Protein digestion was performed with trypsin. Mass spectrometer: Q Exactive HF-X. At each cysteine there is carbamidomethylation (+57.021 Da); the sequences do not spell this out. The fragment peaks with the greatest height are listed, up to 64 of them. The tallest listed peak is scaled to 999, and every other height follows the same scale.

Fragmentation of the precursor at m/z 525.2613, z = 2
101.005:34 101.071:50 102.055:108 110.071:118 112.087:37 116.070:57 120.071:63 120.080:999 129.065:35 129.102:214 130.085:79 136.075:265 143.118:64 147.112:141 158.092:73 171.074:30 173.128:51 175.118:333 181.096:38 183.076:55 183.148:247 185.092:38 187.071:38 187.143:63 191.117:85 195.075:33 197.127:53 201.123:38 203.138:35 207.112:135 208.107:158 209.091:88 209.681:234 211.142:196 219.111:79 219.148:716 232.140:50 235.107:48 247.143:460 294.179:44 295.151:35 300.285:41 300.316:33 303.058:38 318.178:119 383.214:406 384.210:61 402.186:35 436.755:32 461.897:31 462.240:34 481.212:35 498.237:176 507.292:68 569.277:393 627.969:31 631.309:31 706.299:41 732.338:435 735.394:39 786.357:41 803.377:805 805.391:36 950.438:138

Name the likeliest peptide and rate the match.
VFAYADAHR
Confidence: 99%

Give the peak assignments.
immonium H 110.071 | immonium R-NH3 112.087 | immonium F 120.080 | immonium Y 136.075 | y1-NH3 158.092 | y1 175.118 | internal AD 187.071 | internal FA-CO 191.117 | internal AY-CO 207.112 | internal FA 219.111 | a2 219.148 | internal AY 235.107 | b2 247.143 | y2-NH3 295.151 | b3 318.178 | y3 383.214 | y7²⁺ 402.186 | y4-NH3 481.212 | y4 498.237 | y5 569.277 | y6 732.338 | y7-NH3 786.357 | y7 803.377 | y8 950.438

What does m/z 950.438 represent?
Assignment for m/z 950.438: y8, i.e. the last 8 residues (FAYADAHR), charge 1+.

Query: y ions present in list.
y1, y3, y4, y5, y6, y7 and y8.

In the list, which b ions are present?
b2 and b3.